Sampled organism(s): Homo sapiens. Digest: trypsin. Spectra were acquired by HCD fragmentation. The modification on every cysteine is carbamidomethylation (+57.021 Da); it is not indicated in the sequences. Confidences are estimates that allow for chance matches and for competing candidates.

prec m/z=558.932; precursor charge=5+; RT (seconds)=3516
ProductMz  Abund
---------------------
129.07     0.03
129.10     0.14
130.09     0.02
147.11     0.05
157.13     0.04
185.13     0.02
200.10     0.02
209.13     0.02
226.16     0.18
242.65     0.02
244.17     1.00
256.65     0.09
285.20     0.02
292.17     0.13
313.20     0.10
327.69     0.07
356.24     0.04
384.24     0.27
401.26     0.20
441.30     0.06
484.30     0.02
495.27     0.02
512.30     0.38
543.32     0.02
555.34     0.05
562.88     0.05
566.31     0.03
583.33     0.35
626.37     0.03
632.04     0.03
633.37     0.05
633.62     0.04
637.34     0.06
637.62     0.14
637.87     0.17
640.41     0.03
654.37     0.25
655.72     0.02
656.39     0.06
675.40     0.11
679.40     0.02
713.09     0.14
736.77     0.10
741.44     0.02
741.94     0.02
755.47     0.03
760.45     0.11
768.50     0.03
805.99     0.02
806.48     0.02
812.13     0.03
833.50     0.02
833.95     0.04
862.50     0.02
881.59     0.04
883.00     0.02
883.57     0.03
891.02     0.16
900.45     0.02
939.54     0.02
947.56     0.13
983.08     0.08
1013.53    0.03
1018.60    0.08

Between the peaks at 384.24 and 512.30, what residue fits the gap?
The residue mass of glutamine (Q) is 128.06, which matches the gap of 128.06.

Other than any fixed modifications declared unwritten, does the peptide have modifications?
No reportable modification.

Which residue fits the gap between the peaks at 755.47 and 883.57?
The match is lysine (K): gap 128.10, residue mass 128.09.

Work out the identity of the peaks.
y1 +K at 147.11, y2 +P at 244.17, y5 +AID at 543.32, y7 +VL at 755.47, y8 +K at 883.57, y10^2 +LK at 562.88, y14^2 at 741.94, y15^2 +K at 805.99, y19^3 at 675.40, y20^3 +L at 713.09, y21^3 +A at 736.77, y22^3 +A at 760.45, b3 +RGV at 313.20, b4 +A at 384.24, b5 +Q at 512.30, b5^2 at 256.65, b6 +A at 583.33, b6^2 at 292.17, b7 +A at 654.37, b7^2 at 327.69, b17^2 at 833.95, b20^2 +LKK at 1018.60, b20^3 at 679.40, y1-H2O at 129.10, y1-NH3 at 130.09, y2-H2O at 226.16, b5-NH3 at 495.27, b6-NH3 at 566.31, b7-NH3 at 637.34, a3 at 285.20, a4 at 356.24, a5 at 484.30, a6 at 555.34, a7 at 626.37, internal-AL-CO at 157.13, internal-AL at 185.13, internal-AQ at 200.10

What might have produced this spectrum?
RGVAQAALGNLEKATADLKKVLAIDPK (confidence 0.99)

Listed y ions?
y1, y2, y5, y7, y8, y10, y14, y15, y19, y20, y21 and y22.

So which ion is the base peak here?
m/z: 244.17 | Ion: y2 | Description: the last 2 residues (PK), charge 1+

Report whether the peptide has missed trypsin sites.
4 missed: after R1, K13, K19 and K20.

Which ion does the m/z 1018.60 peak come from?
Ion b20^2 is the peak at m/z 1018.60: the first 20 residues (RGVAQAALGNLEKATADLKK), charge 2+.